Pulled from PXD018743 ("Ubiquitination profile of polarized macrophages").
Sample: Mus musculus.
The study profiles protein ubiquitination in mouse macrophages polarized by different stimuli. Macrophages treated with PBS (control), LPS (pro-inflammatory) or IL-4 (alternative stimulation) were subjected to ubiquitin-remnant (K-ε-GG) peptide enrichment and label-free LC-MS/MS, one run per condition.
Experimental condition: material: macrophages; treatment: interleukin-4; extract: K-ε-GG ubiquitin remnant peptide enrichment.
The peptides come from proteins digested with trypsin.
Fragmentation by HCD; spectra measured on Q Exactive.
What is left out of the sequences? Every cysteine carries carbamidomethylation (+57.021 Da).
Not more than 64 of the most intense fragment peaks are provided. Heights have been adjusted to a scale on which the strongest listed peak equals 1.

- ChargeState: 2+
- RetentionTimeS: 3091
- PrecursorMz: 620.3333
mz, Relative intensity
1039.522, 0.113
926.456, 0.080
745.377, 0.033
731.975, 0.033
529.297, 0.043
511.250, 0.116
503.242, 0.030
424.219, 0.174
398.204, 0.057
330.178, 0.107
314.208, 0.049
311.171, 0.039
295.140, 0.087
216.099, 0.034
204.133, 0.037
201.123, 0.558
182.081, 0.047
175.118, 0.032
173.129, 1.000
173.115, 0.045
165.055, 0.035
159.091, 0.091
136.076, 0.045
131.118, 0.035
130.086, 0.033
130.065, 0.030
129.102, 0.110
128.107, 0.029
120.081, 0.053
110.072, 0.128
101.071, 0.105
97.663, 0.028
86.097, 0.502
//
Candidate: TVISQSLSK(+114.04)Y (firm, 99%)
Modified residues: a diglycine remnant of ubiquitin on K9
Elemental formula: C54H90N14O19
Calculated mass: 1238.6507 Da
Mass error: +1.1 ppm
Share of listed intensity explained: 73%
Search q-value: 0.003
Observed mass: 1238.652 Da
Residues the ladder does not order: T1-V2, S4-Q5, S6-L7
Fragment matches:
182.081 → y1
424.219 → y2
511.250 → y3
926.456 → y7
201.123 → b2
314.208 → b3
529.297 → b5
173.129 → a2
216.099 → int(SQ)
330.178 → int(SK(+114.04))
86.097 → immonium L/I
101.071 → immonium Q
136.076 → immonium Y